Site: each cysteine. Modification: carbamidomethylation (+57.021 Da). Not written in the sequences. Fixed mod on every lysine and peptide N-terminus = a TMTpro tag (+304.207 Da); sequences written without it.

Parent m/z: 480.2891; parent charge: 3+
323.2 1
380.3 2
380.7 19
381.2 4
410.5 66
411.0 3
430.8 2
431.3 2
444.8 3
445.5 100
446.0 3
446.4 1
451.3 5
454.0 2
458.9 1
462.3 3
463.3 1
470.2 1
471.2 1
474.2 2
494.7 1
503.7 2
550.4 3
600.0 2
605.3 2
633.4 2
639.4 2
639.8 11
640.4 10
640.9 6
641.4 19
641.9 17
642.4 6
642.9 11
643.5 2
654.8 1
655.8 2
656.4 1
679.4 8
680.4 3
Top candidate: RSPDEVK [almost certain]
Elemental formula: C50[13C]14H109N13[15N]4O19; Calculated monoisotopic mass: 1437.8437 Da; Precursor mass error: +1.2 ppm; Backbone bonds with an ion: 3 of 6; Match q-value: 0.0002; Precursor neutral mass: 1437.845 Da; Order taken from the database: R1-D4
Ions assigned: 380.7 b4 2+, 445.5 b5 2+, 451.3 y1, 550.4 y2, 679.4 y3, 680.4 y3 isotope

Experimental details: The biological material was derived from Streptomyces formicae. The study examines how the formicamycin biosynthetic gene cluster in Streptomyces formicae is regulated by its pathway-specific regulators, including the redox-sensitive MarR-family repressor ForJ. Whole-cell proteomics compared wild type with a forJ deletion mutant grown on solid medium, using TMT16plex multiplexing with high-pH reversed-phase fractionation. Experimental condition: material: whole-cell biomass; medium: SFM agar; time: 5 days growth. The protease here was trypsin. Acquired on Orbitrap Eclipse with CID. Fragment masses are of low resolution, good to about 0.5 m/z.